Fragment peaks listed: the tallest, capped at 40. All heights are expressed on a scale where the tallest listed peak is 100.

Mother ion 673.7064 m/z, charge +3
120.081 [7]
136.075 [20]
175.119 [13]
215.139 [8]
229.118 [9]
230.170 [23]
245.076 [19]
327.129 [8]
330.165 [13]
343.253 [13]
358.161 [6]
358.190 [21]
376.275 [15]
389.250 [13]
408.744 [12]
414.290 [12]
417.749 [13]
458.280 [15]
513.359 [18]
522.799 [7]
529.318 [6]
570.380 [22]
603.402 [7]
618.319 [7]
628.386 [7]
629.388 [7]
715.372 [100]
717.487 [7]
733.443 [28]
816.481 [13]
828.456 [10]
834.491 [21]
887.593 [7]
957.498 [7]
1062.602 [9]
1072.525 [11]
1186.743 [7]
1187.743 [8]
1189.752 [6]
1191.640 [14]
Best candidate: [+229.1629]-LAVGYTLDEIPNDITR (secure)
Mods: a TMT 6/10/11-plex tag on the N-terminus | Calculated mass: 2018.0887 Da | Error: +4.3 ppm | Explained intensity: 77% | Bond coverage: 13 of 15 | Observed mass: 2018.097 Da | Order taken from the database: N12-D13, I14-T15
Fragment annotation: y6 at 715.372 | b5 at 733.443 | tag ion at 230.170 | b4 at 570.380 | b6 at 834.491 | y6^2+ at 358.190 | Imm-Y at 136.075 | int(DE) at 245.076 | b3 at 513.359 | b9 at 1191.640 | int(TLD) at 330.165 | y1 at 175.119 | y3 at 389.250 | b6-H2O at 816.481 | b1 at 343.253 | b2 at 414.290 | y9 at 1072.525 | y7 at 828.456 | b8 at 1062.602 | int(LD) at 229.118 | int(PND) at 327.129 | int(TL) at 215.139 | y8 at 957.498 | y5 at 618.319 | int(LDE) at 358.161

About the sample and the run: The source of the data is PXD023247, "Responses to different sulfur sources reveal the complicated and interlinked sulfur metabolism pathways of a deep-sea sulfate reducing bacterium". Sample origin: Oceanidesulfovibrio marinus. Sample details: run type: fraction series; strain: CS1; material: cells. The digest was prepared with trypsin. Spectra from Q Exactive Plus, fragmentation method HCD.